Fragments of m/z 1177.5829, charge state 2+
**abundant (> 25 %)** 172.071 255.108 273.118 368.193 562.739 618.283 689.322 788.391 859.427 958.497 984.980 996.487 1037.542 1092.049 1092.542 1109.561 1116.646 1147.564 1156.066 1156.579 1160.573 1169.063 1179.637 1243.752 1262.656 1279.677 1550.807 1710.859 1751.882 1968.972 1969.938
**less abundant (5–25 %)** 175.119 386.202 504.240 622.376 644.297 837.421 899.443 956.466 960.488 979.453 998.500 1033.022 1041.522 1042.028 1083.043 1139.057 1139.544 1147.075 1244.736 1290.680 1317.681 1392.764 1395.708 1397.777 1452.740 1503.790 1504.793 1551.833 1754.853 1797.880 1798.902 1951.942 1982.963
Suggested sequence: [Carbamyl]-QTIGNSC[Carbamidomethyl]GTIGLIHAVANNQDK 99%
Elemental formula: C96H160N32O35S | Precursor error: +2.9 ppm | Intensity explained: 55% | Backbone bonds with an ion: 16 of 21 | From protein: Ubiquitin carboxyl-terminal hydrolase isozyme L1 (UCHL1, P09936) | Position in protein: 84-105 | Species: Homo sapiens | Neutral mass: 2353.151 Da | Order not fixed by the main ion series: G8-T9, G11-L12, N19-K22
Annotation: 172.071: b1; 255.108: b2-18; 273.118: b2; 368.193: b3-18; 386.202: b3; 504.240: y4; 618.283: y5; 644.297: b6; 689.322: y6; 788.391: y7; 859.427: y8; 899.443: y17^2+; 956.466: y18^2+; 979.453: y9-17; 984.980: y19^2+; 996.487: y9; 1033.022: y20-17^2+; 1041.522: y20^2+; 1042.028: y20^2+ M+1; 1083.043: y21-18^2+; 1092.049: y21^2+; 1092.542: y10-17; 1109.561: y10; 1169.063: precursor-17^2+; 1262.656: y12-17; 1279.677: y12; 1392.764: y13; 1550.807: y15; 1710.859: y16; 1797.880: y17; 1951.942: y19-17; 1968.972: y19

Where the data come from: In terms of species, the sample is from Homo sapiens. Recorded for this sample: strain: NB4; material: cells; medium: RPMI-1640; method: label-free nanoLC-MS/MS, Q Exactive, Top10 HCD. Protein digestion was performed with trypsin. Frag. method: HCD.